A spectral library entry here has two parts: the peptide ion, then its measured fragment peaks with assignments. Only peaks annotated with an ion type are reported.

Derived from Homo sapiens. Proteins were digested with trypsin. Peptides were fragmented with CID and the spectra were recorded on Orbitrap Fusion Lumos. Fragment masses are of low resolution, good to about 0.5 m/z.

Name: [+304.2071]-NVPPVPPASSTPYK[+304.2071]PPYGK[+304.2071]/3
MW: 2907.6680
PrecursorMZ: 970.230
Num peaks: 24
419.26 16 b(1)
518.32 36 b(2)
519.29 5 b(2) isotope
649.52 8 y(6) 2+
768.49 5 y(4)
779.53 26 y(8) 2+
783.47 4 a(5)
798.11 10 y(17) 3+ or b(13)-NH3 2+
811.55 49 b(5)
812.55 11 b(5) isotope
830.10 5 y(9) 2+
865.50 83 y(5)
866.48 22 y(5) isotope
873.66 4 y(10) 2+
1022.75 79 b(14) 2+
1049.77 71 y(14) 2+
1196.33 100 y(17) 2+
1201.41 4 b(17) 2+
1233.68 11 b(10)-NH3
1234.66 4 b(10)-NH3 isotope
1351.75 9 b(11)
1352.76 3 b(11) isotope
1557.83 11 y(8)
1558.95 4 y(8) isotope
Conf.: 99%

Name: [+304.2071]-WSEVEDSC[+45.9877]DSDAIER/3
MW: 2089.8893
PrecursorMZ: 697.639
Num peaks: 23
304.19 34 y(2)
417.26 27 y(3)
488.26 21 y(4)
560.33 32 b(2)-H2O or b(7)-H2O 2+
569.51 83 b(7) 2+
578.34 13 b(2)
603.33 23 y(5)
643.44 22 y(11) 2+
707.38 44 b(3)
708.47 13 b(3) isotope
745.00 47 b(10) 2+
802.37 22 b(11) 2+
805.34 57 y(7)
806.44 82 b(4)
807.41 26 b(4) isotope
837.69 39 b(12) 2+
894.57 100 b(13) 2+
935.45 25 b(5)
954.32 45 y(8)
955.27 16 y(8) isotope
959.09 47 b(14) 2+
1041.43 16 y(9)
1050.47 19 b(6)
Conf.: 99%

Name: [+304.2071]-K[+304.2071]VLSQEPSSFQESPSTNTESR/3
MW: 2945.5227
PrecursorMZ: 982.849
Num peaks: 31
475.21 26 b(3) 2+ or y(4)-NH3
582.88 50 b(5) 2+
647.53 100 b(6) 2+
783.02 36 b(9) 2+
827.29 13 y(15) 2+
847.43 19 b(10)-H2O 2+
856.41 34 b(10) 2+
891.35 80 y(8)
892.40 41 y(8) isotope
949.58 13 b(3)
960.35 20 y(9)-H2O
961.43 24 y(9)-NH3
1028.41 34 b(13) 2+
1036.57 18 b(4)
1089.39 23 y(10)-H2O
1107.36 15 y(10)
1121.00 10 b(15) 2+
1164.69 22 b(5)
1217.46 11 y(11)-H2O
1218.44 12 y(11)-NH3
1219.55 12 y(11)-NH3 isotope
1235.48 45 y(11)
1236.32 18 y(11) isotope
1293.72 43 b(6)
1294.54 29 b(6) isotope
1343.13 19 b(19) 2+
1382.51 24 y(12)
1383.56 12 y(12) isotope
1556.49 22 y(14)
1653.73 68 y(15)
1654.68 33 y(15) isotope
Conf.: 99%

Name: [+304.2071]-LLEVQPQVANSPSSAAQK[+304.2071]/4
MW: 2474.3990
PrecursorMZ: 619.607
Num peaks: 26
290.33 15 y(2) 2+
380.36 34 b(4) 2+
418.21 8 b(1)
444.30 10 b(5) 2+
451.32 67 y(1)
452.31 9 y(1) isotope
496.76 6 y(7) 2+
540.44 6 y(8) 2+
561.32 7 y(2)-H2O
562.36 7 y(2)-NH3
579.36 65 y(2)
580.34 10 y(2) isotope
597.53 21 y(9) 2+
606.37 30 b(8) 2+
633.19 35 y(10) 2+
642.02 9 b(9) 2+
650.50 11 y(3)
651.41 6 y(3) isotope
660.41 45 b(3)
661.36 13 b(3) isotope
682.44 9 y(11) 2+
759.46 11 b(4)
760.49 6 b(4) isotope
795.08 100 y(13) 2+
887.58 84 b(5)
888.53 39 b(5) isotope
Conf.: 99%

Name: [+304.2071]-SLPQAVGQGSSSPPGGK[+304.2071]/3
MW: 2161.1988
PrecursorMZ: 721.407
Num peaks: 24
380.41 100 y(5) 2+
423.87 7 y(6) 2+
451.29 9 y(1)
505.23 10 b(2)
508.39 4 y(2)
565.35 7 y(3)
572.06 24 b(9) 2+
602.31 11 b(3)
615.56 30 b(10) 2+
658.89 4 b(11) 2+
662.42 9 y(4)
681.24 4 y(12) 2+
693.58 68 b(12)-H2O 2+
702.57 16 b(12) 2+
759.45 82 y(5)
760.43 34 y(5) isotope
801.37 3 b(5)
846.42 13 y(6)
900.52 20 b(6)
901.52 10 b(6) isotope
957.68 4 b(7)
1085.63 3 b(8)
1403.70 23 b(12)
1404.72 23 b(12) isotope
Conf.: 99%